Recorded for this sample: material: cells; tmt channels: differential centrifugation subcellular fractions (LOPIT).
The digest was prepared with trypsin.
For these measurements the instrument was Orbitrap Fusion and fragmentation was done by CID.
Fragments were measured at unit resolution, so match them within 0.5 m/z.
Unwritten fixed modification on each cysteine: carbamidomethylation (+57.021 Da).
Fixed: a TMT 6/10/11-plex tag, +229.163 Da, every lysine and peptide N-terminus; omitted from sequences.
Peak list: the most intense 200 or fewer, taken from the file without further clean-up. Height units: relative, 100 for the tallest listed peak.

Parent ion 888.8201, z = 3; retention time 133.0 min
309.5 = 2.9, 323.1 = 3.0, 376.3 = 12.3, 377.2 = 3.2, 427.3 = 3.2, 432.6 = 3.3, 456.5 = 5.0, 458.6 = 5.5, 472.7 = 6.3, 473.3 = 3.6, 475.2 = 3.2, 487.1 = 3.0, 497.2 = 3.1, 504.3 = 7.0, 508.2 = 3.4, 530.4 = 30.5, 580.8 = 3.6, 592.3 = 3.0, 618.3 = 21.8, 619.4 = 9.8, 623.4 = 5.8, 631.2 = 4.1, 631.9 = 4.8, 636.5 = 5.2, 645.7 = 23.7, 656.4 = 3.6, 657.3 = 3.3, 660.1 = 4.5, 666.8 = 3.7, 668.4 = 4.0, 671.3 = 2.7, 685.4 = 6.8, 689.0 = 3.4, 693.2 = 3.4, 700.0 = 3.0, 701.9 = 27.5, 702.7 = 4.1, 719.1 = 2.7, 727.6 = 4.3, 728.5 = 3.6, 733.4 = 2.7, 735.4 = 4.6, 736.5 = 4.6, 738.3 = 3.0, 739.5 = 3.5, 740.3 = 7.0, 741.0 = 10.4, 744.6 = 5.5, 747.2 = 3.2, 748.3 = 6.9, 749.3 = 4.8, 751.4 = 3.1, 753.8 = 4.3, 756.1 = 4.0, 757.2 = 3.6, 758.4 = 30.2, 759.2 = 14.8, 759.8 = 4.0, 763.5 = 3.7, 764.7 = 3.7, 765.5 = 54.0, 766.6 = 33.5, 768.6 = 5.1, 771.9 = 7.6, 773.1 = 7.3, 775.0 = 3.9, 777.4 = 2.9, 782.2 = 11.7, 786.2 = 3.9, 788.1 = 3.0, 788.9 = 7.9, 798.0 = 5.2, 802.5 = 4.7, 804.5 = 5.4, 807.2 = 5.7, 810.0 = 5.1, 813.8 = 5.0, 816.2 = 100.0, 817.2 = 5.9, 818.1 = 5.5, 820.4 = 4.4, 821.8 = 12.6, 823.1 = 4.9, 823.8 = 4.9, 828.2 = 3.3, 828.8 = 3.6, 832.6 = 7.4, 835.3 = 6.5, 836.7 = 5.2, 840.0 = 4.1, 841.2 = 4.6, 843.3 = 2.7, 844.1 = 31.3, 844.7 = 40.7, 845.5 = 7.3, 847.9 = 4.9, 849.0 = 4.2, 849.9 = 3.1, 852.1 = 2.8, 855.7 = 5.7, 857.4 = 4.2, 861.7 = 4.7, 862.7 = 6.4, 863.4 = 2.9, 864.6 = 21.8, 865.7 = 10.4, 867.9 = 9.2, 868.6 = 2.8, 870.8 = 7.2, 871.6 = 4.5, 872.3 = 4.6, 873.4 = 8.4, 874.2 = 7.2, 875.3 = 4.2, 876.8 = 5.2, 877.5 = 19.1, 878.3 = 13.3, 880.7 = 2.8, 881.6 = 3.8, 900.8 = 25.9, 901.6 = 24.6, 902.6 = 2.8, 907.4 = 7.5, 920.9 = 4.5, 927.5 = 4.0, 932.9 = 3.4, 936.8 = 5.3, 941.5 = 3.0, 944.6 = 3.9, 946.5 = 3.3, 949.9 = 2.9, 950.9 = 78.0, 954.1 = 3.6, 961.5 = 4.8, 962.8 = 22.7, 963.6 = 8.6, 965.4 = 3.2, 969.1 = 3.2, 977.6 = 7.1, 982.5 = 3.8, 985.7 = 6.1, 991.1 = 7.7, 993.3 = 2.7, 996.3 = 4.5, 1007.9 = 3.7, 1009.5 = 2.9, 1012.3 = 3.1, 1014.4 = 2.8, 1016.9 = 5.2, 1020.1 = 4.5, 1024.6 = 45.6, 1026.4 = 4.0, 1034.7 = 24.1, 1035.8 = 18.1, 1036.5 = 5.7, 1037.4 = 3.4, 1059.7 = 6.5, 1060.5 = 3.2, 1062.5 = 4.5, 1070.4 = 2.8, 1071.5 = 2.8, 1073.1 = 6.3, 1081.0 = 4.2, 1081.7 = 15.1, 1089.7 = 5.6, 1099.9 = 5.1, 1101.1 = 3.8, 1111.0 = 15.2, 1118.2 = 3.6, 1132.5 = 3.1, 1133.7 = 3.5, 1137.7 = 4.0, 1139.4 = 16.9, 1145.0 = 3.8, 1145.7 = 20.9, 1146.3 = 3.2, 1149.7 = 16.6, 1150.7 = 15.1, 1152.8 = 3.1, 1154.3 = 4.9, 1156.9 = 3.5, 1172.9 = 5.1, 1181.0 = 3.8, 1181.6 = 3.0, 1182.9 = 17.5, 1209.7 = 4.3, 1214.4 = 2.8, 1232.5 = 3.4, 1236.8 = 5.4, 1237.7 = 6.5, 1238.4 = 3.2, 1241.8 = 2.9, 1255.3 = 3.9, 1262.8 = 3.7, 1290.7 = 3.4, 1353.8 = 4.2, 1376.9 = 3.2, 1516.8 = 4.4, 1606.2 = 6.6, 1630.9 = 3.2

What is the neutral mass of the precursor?
2663.438 Da. Working: subtract the proton mass 1.00728 from the m/z, then multiply by 3.

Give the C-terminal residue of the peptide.
That is lysine (K).

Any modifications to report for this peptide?
No modification to report.

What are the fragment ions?
* 376.3 = y1
* 377.2 = y1 iso1
* 504.3 = y2
* 530.4 = b8^2
* 618.3 = y3
* 619.4 = y3 iso1
* 645.7 = b10^2
* 701.9 = b11^2
* 758.4 = b12^2
* 765.5 = y4
* 766.6 = y4 iso1
* 816.2 = b13^2
* 844.7 = b14^2
* 864.6 = y5
* 865.7 = y5 iso1
* 900.8 = b15^2
* 944.6 = b7
* 950.9 = b16^2
* 977.6 = y6
* 1034.7 = y7
* 1035.8 = y7 iso1
* 1149.7 = y8
* 1150.7 = y8 iso1
* 1262.8 = y9
* 1630.9 = b13

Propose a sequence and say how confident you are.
{"RLGGAMEDTELIDGLVFNQK": "almost certain"}

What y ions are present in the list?
y1, y2, y3, y4, y5, y6, y7, y8 and y9.

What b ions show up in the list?
b7, b8, b10, b11, b12, b13, b14, b15 and b16.

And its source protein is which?
T-complex protein 1 subunit delta (PAPYR_8727, A0ABQ8UA52), residues 191 to 210.